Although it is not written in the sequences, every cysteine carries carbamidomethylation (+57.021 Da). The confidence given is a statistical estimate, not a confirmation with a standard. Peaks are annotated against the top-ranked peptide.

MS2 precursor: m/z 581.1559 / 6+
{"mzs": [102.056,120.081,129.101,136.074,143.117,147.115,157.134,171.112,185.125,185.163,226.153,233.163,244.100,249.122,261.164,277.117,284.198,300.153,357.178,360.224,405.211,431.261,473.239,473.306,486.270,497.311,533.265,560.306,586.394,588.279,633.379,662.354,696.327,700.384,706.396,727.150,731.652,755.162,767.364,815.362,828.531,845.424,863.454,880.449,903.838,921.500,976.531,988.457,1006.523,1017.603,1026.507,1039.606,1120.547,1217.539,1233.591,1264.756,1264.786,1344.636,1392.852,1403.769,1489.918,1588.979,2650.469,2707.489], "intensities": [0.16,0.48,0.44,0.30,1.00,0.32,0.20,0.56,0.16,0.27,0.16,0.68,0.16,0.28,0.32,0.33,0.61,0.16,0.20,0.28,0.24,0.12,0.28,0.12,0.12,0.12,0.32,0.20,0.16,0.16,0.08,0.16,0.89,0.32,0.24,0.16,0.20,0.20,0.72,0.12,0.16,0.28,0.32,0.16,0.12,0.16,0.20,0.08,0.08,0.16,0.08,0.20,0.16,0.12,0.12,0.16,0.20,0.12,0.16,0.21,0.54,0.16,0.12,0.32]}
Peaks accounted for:
a2 143.12
b3 284.20
b2 171.11
y13 1489.92
imm(F) 120.08
y1-H2O 129.10
y24 2707.49
y1 147.12
imm(Y) 136.07
y3 360.22
int. LQY 405.21
int. NEI 357.18
y9 1039.61
b5 560.31
imm(E) 102.06
int. GEL 300.15
y5 586.39
y7 828.53
y11 1264.76
y12 1392.85
y14 1588.98
b4 431.26
y4 473.31
y13 3+ 497.31
y23 2650.47
Proposed sequence: AVIFETNGGELQYKDIDVPKPKPNEILINVK
Certainty: almost certain
Mods: none; Elemental formula: C159H257N39O48; Calculated monoisotopic mass: 3480.8868 Da; Precursor mass error: +1.4 ppm; Bonds covered: 16 of 30; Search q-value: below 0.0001; Neutral mass: 3480.892 Da

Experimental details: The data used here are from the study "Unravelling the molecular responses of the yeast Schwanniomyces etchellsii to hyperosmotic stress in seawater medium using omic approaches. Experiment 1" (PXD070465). The sample: organism: Schwanniomyces etchellsii; strain: CECT 11406; material: yeast cells. The protein sample was treated with trypsin for digestion. Mass spectrometer: TripleTOF 6600+.